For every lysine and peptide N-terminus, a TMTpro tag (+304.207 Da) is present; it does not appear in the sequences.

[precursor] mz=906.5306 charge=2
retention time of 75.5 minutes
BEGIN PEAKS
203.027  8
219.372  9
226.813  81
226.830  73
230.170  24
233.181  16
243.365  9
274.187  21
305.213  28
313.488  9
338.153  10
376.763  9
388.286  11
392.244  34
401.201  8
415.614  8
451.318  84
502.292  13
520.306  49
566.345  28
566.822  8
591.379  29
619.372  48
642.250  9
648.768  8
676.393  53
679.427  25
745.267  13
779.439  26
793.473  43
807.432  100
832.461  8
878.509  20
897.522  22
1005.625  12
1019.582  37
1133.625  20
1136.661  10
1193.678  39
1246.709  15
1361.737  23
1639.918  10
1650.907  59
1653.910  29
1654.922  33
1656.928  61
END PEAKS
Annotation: 451.318 y1 +K | 566.345 y2 +D | 679.427 y3 +L | 793.473 y4 +N | 1005.625 y6 +VL | 1136.661 y7 +M | 1193.678 y8 +G | 392.244 b1 +S | 520.306 b2 +Q | 619.372 b3 +V | 676.393 b4 +G | 807.432 b5 +M | 1019.582 b7 +VL | 1133.625 b8 +N | 1246.709 b9 +L | 1361.737 b10 +D | 502.292 b2-H2O | 591.379 a3 | 779.439 a5 | 897.522 precursor-H2O++ | 305.213 whole tag
Rank 1: SQVGMVLNLDK
Posterior probability: 99%
Modified residues: only the fixed ones | Formula: C67[13C]14H140N16[15N]4O23S | Mass error: -0.3 ppm | Neutral mass: 1811.047 Da | Stretches of unproven order: V6-L7

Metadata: Protease for the digest: trypsin. MS/MS acquired on Orbitrap Fusion Lumos.